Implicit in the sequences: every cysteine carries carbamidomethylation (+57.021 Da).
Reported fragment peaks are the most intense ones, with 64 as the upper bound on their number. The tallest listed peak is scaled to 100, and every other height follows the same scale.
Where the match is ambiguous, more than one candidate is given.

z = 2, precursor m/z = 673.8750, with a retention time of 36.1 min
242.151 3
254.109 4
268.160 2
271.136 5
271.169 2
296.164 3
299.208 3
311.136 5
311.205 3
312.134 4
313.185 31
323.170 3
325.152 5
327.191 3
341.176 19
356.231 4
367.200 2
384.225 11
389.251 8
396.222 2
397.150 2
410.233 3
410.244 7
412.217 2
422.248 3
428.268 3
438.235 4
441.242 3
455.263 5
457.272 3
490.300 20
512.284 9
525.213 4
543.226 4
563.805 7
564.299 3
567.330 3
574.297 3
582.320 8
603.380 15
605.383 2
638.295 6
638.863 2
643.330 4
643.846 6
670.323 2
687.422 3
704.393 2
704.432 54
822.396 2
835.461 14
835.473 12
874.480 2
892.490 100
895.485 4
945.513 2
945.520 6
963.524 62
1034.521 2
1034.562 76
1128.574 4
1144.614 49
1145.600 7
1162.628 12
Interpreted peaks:
  242.151 internal-LQ
  296.164 b(3)-NH3
  313.185 b(3)
  356.231 a(4)
  367.200 b(4)-NH3
  384.225 b(4)
  389.251 y(3)
  438.235 b(5)-NH3
  455.263 b(5)
  490.300 y(4)
  512.284 b(6)
  603.380 y(5)
  643.330 b(7)
  704.432 y(6)
  835.473 y(7)
  874.480 y(8)-H2O
  892.490 y(8)
  945.520 y(9)-H2O
  963.524 y(9)
  1034.562 y(10)
  1144.614 y(11)-H2O
  1145.600 y(11)-NH3
  1162.628 y(11)
Proposed sequence: ALQAAGMTITTIR (near certain, 99%)
Elemental formula: C57H103N17O18S; Calculated monoisotopic mass: 1345.7388 Da; Precursor error: -2.5 ppm; Bond coverage: 9 of 12; Protein match: Small ribosomal subunit protein uS11 (rpsK, B8H4F7); Taxon: Caulobacter vibrioides; Order taken from the database: A1-L2, T11-R13

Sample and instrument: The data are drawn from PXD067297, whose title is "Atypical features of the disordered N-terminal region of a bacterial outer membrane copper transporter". Organism: Caulobacter vibrioides NA1000. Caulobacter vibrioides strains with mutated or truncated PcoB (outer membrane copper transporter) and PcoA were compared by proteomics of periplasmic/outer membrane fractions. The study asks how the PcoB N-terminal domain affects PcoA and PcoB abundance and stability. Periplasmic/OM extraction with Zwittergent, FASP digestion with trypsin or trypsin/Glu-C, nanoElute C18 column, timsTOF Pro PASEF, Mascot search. Recorded for this sample: strain: NA1000; medium: PYE. Enzyme used for proteolysis: trypsin. Data acquired on timsTOF Pro.